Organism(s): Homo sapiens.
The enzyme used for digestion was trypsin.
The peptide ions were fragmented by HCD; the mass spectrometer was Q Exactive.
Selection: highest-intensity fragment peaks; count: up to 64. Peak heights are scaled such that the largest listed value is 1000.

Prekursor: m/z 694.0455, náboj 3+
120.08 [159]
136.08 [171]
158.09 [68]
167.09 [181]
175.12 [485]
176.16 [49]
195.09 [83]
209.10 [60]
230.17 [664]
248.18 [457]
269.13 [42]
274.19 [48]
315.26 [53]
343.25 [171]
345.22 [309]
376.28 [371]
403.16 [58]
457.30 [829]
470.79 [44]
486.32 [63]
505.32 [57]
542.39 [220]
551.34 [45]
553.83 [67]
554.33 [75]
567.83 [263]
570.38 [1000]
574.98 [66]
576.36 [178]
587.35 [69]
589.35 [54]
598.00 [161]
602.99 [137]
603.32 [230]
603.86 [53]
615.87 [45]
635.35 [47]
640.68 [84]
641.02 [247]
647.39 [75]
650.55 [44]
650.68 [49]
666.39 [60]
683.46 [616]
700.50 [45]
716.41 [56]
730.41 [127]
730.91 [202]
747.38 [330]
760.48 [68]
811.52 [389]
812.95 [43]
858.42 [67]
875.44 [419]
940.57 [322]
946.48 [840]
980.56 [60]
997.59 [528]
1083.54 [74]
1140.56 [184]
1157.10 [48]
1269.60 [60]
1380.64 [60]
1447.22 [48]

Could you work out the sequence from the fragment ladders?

The precursor at m/z 694.0455 with charge 3+ has a neutral mass of 2079.115 Da.

The y series is read from the C-terminus and starts from water plus a proton (19.018):
y1 175.12: +156.10 = R
y2 274.19: +99.07 = V
y3 345.22: +71.03 = A
y5 587.35: +242.13 = possibly E + L/I (order not shown)
y6 747.38: +160.03 = C(+57.02)
y7 875.44: +128.06 = Q
y8 946.48: +71.04 = A
y9 1083.54: +137.06 = H
y10 1140.56: +57.02 = G
y11 1269.60: +129.04 = E
Delta (MH+ - last y): 810.52 = residues left unassigned

In the b series, reading runs from the N-terminus and begins at a proton (1.007):
b1 343.25: +342.24 = L/I with the terminal +229.16
b2 457.30: +114.05 = N
b3 570.38: +113.08 = L/I
b4 683.46: +113.08 = L/I
b5 811.52: +128.06 = Q
b6 940.57: +129.05 = E
b7 997.59: +57.02 = G

The steps fix [TMT6plex]-LNLLQEGHAQC[Carbamidomethyl][gap 242.13]AVR, where a mass stands for residues that they leave open. L stands for leucine or isoleucine, which have the same mass.

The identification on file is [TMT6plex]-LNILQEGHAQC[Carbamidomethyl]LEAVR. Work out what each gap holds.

242.13 = LE (calculated 242.127)
The whole peptide comes to 2079.110 Da, against 2079.115 measured.

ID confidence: confident
Interpreted peaks: y1 175.12; y2 274.19; y3 345.22; y5 587.35; y6 747.38; y7 875.44; y8 946.48; y9 1083.54; y10 1140.56; y11 1269.60; b1 343.25; b2 457.30; b3 570.38; b4 683.46; b5 811.52; b6 940.57; b7 997.59; b8^2 567.83; y1-17 158.09; y7-17 858.42; y12-17 1380.64; b7-17 980.56; a1 315.26; a3 542.39; int(GH-28) 167.09; int(GH) 195.09; int(HA) 209.10; int(C[Carbamidomethyl]LE) 403.16; whole tag 230.17